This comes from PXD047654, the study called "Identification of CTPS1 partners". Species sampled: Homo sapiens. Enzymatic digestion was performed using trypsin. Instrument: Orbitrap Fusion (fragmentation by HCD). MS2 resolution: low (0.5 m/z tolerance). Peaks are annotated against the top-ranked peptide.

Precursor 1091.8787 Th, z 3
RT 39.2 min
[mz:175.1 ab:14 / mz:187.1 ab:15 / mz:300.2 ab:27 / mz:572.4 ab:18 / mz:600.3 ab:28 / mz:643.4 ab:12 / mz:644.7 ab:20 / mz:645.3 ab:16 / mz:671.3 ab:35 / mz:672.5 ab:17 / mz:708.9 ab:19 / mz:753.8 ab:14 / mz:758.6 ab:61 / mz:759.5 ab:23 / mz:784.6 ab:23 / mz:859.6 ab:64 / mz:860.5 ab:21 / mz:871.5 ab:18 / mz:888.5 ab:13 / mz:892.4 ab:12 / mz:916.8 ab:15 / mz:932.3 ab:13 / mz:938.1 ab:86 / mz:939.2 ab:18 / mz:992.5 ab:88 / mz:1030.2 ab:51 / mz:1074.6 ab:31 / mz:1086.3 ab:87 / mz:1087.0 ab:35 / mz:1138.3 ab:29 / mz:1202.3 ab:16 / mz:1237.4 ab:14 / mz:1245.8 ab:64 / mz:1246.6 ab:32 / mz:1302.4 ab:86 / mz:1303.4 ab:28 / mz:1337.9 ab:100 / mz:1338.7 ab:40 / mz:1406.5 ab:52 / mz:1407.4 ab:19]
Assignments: 175.1 is y1; 645.3 is y12^2; 708.9 is y13^2; 758.6 is y14^2; 859.6 is y16^2; 916.8 is y17^2; 1138.3 is y21^2; 1202.3 is y22^2; 1245.8 is y23^2; 1302.4 is y24^2; 1337.9 is y25^2; 892.4 is y25^3; 1406.5 is y26^2; 938.1 is y26^3; 992.5 is y27^3; 1030.2 is y28^3; 187.1 is b2; 300.2 is b3; 600.3 is b5; 671.3 is b6; 784.6 is b7; 871.5 is b8; 572.4 is a5; 643.4 is a6; 672.5 is b6 M+1
Match: SVIYHALSQKEANDSDVQPSGAQRAEAFVR, strong, 90%
Mods: none
Formula: C140H221N43O48
Calculated monoisotopic mass: 3272.6174 Da
Intensity explained: 70%
Backbone bonds with an ion: 14 of 29
Species: Homo sapiens
Residues whose order the peaks leave open: S1-V2, K10-N13, S15-D16, P19-V29